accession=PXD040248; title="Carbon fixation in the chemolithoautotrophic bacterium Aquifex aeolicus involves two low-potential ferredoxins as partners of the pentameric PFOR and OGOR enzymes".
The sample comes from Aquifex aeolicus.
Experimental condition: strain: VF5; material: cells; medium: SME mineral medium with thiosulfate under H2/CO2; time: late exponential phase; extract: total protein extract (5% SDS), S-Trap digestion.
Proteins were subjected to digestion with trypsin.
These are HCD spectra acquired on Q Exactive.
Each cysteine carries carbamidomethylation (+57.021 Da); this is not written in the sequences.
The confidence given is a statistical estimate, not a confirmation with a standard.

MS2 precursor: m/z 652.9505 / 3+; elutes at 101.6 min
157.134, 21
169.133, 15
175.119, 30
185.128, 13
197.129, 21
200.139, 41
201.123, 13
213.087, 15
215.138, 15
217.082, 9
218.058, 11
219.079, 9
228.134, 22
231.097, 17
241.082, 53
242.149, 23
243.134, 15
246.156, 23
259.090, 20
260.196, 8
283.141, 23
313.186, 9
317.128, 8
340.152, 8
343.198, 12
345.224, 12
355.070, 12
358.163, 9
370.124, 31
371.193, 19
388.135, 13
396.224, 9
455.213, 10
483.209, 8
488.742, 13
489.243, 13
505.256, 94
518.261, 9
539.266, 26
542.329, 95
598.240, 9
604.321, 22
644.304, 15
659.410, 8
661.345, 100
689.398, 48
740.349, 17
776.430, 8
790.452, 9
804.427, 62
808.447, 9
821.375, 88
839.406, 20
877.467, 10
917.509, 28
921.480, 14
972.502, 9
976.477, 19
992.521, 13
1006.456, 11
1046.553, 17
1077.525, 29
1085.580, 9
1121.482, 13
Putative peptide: AGIEFGCTDGQCGVCVAR
Confidence: 99%
Mods: only the fixed ones; Molecular formula: C78H125N25O28S3; Theoretical neutral mass: 1955.8288 Da; Matched intensity: 33%; Taxon: Aquifex aeolicus; Neutral mass: 1955.830 Da; Residues the ladder does not order: A1-I3, G6-T8, G10-Q11
Interpreted peaks: 175.119 [y1], 246.156 [y2], 345.224 [y3], 505.256 [y4], 604.321 [y5], 661.345 [y6], 821.375 [y7], 1006.456 [y9], 1121.482 [y10], 242.149 [b3], 371.193 [b4], 518.261 [b5], 343.198 [a4], 317.128 [int(CGV)]